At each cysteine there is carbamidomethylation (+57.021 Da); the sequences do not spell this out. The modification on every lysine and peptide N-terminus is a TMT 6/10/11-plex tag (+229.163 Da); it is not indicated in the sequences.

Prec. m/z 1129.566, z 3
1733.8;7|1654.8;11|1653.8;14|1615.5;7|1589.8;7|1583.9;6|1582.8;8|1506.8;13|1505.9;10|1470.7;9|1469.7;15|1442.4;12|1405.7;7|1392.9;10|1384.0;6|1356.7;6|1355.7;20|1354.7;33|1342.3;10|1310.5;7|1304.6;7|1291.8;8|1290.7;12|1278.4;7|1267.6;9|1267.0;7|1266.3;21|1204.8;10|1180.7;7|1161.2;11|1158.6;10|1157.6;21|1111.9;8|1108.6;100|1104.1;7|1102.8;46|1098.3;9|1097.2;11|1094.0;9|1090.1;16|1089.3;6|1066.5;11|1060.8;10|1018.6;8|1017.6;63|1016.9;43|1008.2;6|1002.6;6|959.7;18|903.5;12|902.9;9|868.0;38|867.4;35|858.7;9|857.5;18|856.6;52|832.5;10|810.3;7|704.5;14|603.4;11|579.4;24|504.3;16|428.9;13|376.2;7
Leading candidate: RLLEDGEDFSLNDALDSSNSM[Oxidation]QTVQK, probability 0.99
PTMs: oxidation on M21
Molecular formula: C136[13C]8H234N36[15N]2O53S
Theoretical neutral mass: 3385.6713 Da
Intensity explained: 56%
Bonds covered: 16 of 25
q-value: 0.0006
Protein match: Keratin, type I cytoskeletal 18 (Krt18, P05784)
Location: 375-400
Organism: Mus musculus
Order not shown by the fragments: R1-D5, G6-D8, S10-D13
Peak assignments: 376.2: y1, 428.9: b5^2, 504.3: y2, 579.4: b8^2, 603.4: y3, 704.5: y4, 832.5: y5, 856.6: b5, 857.5: b5 M+1, 867.4: b13^2, 902.9: b14^2, 959.7: b15^2, 1008.2: b16-H2O^2, 1016.9: b16^2, 1060.8: b17^2, 1066.5: y7, 1104.1: b18^2, 1157.6: b8, 1158.6: b8 M+1, 1161.2: b19^2, 1180.7: y8, 1204.8: b20^2, 1266.3: y21^2, 1267.6: y9, 1278.4: b21^2, 1304.6: b9, 1342.3: b22^2, 1354.7: y10, 1355.7: y10 M+1, 1392.9: b23^2, 1442.4: b24^2, 1469.7: y11, 1470.7: y11 M+1, 1582.8: y12, 1583.9: y12 M+1, 1653.8: y13, 1654.8: y13 M+1, 1733.8: b13

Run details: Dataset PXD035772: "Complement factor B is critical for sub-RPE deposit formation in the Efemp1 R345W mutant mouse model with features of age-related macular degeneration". Organism(s): Mus musculus. The peptides result from digestion with trypsin. Setup: Orbitrap Fusion Lumos, CID. Fragments were measured at unit resolution, so match them within 0.5 m/z.